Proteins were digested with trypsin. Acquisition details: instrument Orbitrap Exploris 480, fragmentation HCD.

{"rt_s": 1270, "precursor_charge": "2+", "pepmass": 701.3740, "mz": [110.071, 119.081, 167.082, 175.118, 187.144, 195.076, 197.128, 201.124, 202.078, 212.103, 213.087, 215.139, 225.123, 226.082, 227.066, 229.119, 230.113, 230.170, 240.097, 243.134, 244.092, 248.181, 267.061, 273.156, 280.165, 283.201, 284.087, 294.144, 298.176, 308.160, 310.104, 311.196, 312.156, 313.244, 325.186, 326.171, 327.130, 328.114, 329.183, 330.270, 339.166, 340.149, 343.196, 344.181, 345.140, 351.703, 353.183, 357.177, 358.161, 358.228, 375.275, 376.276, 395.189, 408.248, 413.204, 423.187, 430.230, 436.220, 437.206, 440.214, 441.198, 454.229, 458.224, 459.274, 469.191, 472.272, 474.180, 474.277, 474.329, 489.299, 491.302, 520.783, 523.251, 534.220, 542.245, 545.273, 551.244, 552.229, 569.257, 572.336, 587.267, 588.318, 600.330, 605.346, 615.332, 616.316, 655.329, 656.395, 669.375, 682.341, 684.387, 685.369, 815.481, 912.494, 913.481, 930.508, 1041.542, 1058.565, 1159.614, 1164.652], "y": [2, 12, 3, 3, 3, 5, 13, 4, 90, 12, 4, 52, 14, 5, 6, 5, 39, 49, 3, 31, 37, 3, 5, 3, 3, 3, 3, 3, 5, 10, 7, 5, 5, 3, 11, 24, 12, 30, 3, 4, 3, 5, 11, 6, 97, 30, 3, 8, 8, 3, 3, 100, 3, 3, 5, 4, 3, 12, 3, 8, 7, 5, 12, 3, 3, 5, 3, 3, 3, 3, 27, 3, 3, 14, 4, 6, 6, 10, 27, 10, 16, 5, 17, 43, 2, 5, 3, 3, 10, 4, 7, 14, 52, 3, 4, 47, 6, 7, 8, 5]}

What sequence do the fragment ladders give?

The precursor sits at m/z 701.3740 with charge 2+, so the neutral mass is 1400.733 Da.

y-ion series, C-terminus onward, starting at 19.018 (water plus a proton):
y1 376.276: +357.258 = K(+229.16)
y2 491.302: +115.026 = D
y3 605.346: +114.044 = N
y5 815.481: +210.135 = a gap that fits L/I + P (order open)
y6 930.508: +115.027 = D
y7 1058.565: +128.057 = Q
y8 1159.614: +101.049 = T
Difference between MH+ and the last y ion: 242.13 = a gap that fits E + L/I (order open)

b ladder (N-terminus first), start = proton (1.007):
b2 243.134: +242.127 = a gap that fits E + L/I (order open)
b3 344.181: +101.047 = T
b5 587.267: +243.086 = a gap that fits D + Q, or E + N, or G + W (order open)

What the steps support is [242.127]TQD[210.135]NDK(+229.16); they leave the rest open.

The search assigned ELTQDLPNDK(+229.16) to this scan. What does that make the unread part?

Gap 242.127 -> EL (242.127)
Gap 210.135 -> LP (210.137)
Its calculated mass is 1400.735 Da, and the precursor gives 1400.733.

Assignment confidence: 0.99
Annotated peaks:
y1	376.276
int. TQD	345.140
a2	215.139
y5	815.481
intact tag	230.170
y6	930.508
y3	605.346
int. TQ	230.113
int. QD	244.092
b2	243.134
y2	491.302
b5-H2O	569.257
b3-H2O	326.171
b5	587.267
y4-NH3	685.369
b2-H2O	225.123
int. LTQD	458.224
int. PND	327.130
int. PN	212.103
int. LTQ	343.196
int. LPN	325.186
int. DLPN	440.214
y8	1159.614
int. QDL	357.177
y4-H2O	684.387
y7	1058.565
b3	344.181
y7-NH3	1041.542
int. DL	229.119
b4-H2O	454.229
y3-NH3	588.318
int. DL-CO	201.124
y6-NH3	913.481
b6-H2O	682.341
y7-H2O++	520.783
y2-NH3	474.277
y5++	408.248
y6-H2O	912.494